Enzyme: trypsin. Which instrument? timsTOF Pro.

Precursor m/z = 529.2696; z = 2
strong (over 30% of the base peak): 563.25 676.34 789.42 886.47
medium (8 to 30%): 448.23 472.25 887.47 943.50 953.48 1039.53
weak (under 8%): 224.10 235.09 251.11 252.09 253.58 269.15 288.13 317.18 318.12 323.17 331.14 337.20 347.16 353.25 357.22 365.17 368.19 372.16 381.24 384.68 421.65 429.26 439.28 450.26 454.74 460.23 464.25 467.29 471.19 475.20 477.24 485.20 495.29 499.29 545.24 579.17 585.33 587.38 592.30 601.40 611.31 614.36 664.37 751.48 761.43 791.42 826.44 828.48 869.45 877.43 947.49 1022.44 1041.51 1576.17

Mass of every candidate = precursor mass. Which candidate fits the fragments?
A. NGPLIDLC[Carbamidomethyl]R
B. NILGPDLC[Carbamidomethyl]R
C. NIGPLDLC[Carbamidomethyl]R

Answer: A (NGPLIDLC[Carbamidomethyl]R).

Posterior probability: 99%
Peak assignments: 251.11 (b3-H2O), 318.12 (y2-NH3), 365.17 (b4-NH3), 448.23 (y3), 467.29 (a5), 472.25 (y8++), 495.29 (b5), 545.24 (y4-H2O), 563.25 (y4), 592.30 (b6-H2O), 676.34 (y5), 789.42 (y6), 869.45 (y7-NH3), 886.47 (y7), 943.50 (y8)